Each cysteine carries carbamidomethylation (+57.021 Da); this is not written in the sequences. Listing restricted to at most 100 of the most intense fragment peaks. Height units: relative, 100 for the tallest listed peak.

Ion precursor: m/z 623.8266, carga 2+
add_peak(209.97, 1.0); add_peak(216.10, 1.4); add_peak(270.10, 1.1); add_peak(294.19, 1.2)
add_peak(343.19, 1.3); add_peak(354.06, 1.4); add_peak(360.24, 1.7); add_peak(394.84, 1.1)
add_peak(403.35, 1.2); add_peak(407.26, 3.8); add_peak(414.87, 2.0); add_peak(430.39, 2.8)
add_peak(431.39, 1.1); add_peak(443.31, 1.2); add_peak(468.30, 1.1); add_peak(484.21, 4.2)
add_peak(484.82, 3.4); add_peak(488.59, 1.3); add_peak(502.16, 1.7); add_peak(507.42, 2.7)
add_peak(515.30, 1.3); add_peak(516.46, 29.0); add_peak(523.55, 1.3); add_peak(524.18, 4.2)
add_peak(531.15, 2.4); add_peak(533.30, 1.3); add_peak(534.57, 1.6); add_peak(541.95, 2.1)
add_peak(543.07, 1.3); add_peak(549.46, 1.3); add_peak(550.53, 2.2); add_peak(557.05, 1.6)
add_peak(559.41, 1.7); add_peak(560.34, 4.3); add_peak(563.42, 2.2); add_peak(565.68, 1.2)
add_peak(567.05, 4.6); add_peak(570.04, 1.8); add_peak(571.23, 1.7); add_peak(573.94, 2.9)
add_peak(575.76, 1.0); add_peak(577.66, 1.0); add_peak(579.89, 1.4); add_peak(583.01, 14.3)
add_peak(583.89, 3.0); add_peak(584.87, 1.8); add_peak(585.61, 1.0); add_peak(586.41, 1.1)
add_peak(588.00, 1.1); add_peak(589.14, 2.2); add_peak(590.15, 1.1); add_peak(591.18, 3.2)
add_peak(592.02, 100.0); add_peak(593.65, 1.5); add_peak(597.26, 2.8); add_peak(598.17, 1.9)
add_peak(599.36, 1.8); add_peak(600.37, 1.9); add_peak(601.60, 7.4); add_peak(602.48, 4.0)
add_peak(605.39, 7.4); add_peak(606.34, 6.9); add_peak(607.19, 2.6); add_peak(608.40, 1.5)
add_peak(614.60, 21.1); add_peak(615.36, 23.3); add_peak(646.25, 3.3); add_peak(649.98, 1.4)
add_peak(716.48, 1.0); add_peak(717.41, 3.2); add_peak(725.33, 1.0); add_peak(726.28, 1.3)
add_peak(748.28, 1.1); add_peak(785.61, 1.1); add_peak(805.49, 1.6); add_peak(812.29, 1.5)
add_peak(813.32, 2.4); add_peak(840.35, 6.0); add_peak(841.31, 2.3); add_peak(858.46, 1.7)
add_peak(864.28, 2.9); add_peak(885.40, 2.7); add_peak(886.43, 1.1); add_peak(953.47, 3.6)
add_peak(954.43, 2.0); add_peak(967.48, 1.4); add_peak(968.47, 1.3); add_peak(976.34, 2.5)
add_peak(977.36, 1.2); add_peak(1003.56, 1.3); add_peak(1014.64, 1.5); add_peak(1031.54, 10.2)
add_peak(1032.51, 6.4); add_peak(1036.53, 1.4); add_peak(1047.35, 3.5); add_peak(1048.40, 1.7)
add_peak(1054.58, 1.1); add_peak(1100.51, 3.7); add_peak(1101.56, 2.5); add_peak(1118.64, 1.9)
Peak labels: 407.26 -> y3 +LM(+15.99)K, 1031.54 -> y8, 516.46 -> y8^2+, 840.35 -> b7, 953.47 -> b8 +L, 1100.51 -> b9 +M(+15.99), 614.60 -> precursor-H2O^2+, 841.31 -> b7 isotope, 954.43 -> b8 isotope, 1032.51 -> y8 isotope, 1101.56 -> b9 isotope
Best candidate: NTPERLELM(+15.99)K
Confidence in the match: 99%
Modified residues: oxidation on M9
Theoretical neutral mass: 1245.6387 Da
Error: -0.1 ppm
Matched intensity: 22%
Bonds covered: 4 of 9
Stretches of unproven order: N1-T2, P3-E7

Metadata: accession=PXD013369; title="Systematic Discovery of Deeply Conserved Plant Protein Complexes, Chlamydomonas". The sample analysed here came from Chlamydomonas reinhardtii. Recorded for this sample: run type: fraction series; strain: UTEX 2337 (cell wall-less); material: whole cells; extract: nuclear extract (CelLytic PN kit); method: size exclusion fractionation (BioSep-SEC-s4000), Orbitrap Fusion; fraction: 14. Enzyme: trypsin. Fragment m/z values are accurate only to about 0.5.